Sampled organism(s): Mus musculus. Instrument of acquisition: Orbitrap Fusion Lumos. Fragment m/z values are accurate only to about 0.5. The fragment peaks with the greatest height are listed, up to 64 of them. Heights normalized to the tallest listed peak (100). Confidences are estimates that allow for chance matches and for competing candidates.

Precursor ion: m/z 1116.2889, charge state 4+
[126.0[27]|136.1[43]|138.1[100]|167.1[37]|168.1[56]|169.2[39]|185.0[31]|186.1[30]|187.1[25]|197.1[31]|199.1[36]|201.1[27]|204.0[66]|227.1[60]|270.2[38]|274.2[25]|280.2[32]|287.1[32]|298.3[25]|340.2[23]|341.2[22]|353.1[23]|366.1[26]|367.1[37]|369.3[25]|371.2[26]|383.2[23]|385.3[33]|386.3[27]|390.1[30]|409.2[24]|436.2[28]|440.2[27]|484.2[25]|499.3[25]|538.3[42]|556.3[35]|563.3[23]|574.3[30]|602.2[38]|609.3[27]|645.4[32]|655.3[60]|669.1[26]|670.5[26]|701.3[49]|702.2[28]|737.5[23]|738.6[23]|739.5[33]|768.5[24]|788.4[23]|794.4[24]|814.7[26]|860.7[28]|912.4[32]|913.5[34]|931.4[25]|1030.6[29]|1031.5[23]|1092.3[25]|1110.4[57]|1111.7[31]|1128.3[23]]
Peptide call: not identified
Neutral mass: 4461.126 Da